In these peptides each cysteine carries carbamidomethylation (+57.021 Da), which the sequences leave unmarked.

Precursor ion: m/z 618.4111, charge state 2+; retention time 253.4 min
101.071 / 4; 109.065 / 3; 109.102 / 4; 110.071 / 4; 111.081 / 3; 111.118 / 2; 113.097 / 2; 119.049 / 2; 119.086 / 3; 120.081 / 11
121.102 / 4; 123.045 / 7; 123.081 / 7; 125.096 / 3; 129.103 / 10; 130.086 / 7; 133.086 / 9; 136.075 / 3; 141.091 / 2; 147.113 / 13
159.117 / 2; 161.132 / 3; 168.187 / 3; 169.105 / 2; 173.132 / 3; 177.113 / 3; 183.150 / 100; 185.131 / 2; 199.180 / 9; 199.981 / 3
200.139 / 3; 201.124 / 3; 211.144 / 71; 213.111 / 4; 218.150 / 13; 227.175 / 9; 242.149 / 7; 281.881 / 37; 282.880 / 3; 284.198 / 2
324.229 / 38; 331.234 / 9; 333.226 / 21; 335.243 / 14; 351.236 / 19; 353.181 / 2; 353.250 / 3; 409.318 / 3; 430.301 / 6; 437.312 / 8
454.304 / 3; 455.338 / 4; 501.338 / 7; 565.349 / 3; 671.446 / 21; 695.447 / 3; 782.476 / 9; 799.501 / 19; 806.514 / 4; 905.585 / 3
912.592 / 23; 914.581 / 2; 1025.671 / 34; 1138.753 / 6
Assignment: PILLQGLAVLAK
Est. probability: 99%
Mods: none
Formula: C59H106N14O14
Mass error: +5.1 ppm
Intensity explained: 68%
Bond coverage: 10 of 11
Protein: Protein dpy-30 homolog (DPY30, Q9C005)
Residues: 63-74
Precursor neutral mass: 1234.808 Da
Assignments:
ion	m/z
a2	183.150
b2	211.144
b3	324.229
y10	1025.671
y9	912.592
y7	671.446
y8	799.501
y2	218.150
y1	147.113
y1-H2O	129.103
int. IL-CO	199.180
y8-NH3	782.476
y3	331.234
int. IL	227.175
b4	437.312
y5	501.338
int. LQ	242.149
y1-NH3	130.086
y11	1138.753
y4	430.301
b8	806.514
imm(Q)	101.071
a4	409.318
b9	905.585
y2-NH3	201.124
y2-H2O	200.139
int. LAV	284.198

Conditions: Sample origin: Homo sapiens. Experimental condition: material: cell line; strain: TOV112D. Spectra were acquired by HCD fragmentation.